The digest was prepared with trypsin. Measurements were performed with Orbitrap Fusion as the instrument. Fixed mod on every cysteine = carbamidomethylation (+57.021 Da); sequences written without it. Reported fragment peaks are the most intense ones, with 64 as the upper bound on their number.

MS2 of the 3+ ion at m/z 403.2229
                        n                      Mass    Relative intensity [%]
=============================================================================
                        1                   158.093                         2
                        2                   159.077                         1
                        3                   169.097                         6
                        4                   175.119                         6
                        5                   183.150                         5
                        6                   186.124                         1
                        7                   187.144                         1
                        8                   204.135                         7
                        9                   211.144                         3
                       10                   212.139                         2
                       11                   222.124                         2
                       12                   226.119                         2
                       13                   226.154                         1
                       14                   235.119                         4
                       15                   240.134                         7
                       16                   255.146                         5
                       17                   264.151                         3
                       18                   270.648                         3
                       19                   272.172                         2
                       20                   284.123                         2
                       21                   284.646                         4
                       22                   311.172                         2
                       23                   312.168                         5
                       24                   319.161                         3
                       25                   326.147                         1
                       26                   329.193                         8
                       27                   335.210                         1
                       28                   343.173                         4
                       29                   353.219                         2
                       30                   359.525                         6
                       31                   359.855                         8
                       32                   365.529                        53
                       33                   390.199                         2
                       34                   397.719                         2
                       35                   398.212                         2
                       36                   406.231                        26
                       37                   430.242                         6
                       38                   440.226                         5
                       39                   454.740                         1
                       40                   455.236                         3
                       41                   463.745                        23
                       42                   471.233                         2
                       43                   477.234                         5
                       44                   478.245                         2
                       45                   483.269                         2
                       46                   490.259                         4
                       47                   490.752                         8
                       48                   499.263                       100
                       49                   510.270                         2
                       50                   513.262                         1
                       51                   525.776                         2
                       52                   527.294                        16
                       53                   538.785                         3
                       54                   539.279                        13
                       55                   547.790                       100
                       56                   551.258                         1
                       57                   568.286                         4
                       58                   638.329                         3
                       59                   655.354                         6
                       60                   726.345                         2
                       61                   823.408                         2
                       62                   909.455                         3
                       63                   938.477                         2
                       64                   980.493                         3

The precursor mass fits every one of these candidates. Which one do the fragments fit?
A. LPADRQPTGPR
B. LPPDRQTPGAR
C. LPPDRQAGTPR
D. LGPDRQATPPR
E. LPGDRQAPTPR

Option: A; peptide: LPADRQPTGPR. A count of matched b and y ions gives 12 for A, 4 for B, 6 for C, 3 for D and 5 for E.

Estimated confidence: firm
What each peak is: {"158.09": "y1-NH3+", "159.08": "int TG", "169.10": "int PA", "175.12": "y1+", "183.15": "a2+", "211.14": "b2+", "226.12": "int QP", "255.15": "y2-NH3+", "264.15": "y5++", "272.17": "y2+", "284.12": "int PAD", "312.17": "y3-NH3+", "329.19": "y3+", "343.17": "int ADR", "365.53": "y10+++", "397.72": "y7-NH3++", "406.23": "y7++", "430.24": "y4+", "440.23": "int PADR", "454.74": "y8-H2O++", "455.24": "y8-NH3++", "463.75": "y8++", "471.23": "int ADRQ", "483.27": "int RQPT", "490.26": "y9-H2O++", "490.75": "y9-NH3++", "499.26": "y9++", "510.27": "y5-NH3+", "527.29": "y5+", "538.79": "y10-H2O++", "539.28": "y10-NH3++", "547.79": "y10++", "568.29": "int PADRQ", "638.33": "y6-NH3+", "655.35": "y6+", "909.46": "y8-NH3+", "980.49": "y9-NH3+"}